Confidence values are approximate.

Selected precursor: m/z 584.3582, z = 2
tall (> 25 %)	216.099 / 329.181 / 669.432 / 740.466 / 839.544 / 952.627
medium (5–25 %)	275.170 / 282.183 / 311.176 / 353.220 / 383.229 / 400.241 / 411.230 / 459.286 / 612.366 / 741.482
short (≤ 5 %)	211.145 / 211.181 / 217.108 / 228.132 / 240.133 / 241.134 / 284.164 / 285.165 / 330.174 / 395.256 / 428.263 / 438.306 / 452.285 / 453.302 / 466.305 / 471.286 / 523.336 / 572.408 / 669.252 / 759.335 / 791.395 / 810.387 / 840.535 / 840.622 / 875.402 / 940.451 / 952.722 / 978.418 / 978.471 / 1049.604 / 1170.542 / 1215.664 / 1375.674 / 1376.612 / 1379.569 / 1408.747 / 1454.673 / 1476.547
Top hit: TNLVAPLAIGAK 99%
Mods: none; Monoisotopic mass: 1166.7023 Da; Error: -0.4 ppm; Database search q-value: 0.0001; Stretches of unproven order: T1-N2, P6-L7, A8-I9, G10-K12
Ions assigned: internal PL (211.145), b2 (216.099), y3 (275.170), internal APL (282.183), b3-H2O (311.176), b3 (329.181), internal APLA (353.220), b4-NH3 (411.230), internal PLAIG (452.285), y5 (459.286), y7 (669.432), y8 (740.466), y9 (839.544), y10 (952.627)

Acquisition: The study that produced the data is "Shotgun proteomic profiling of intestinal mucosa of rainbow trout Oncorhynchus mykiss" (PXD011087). Sample organism: Oncorhynchus mykiss. Sample details: material: posterior intestinal mucosa; treatment: Yersinia ruckeri biotype 1 (CSF007-82) bath exposure; time: 3 days post exposure; extract: FASP tryptic digest. Digestion was done with trypsin. Data were collected on TripleTOF 5600.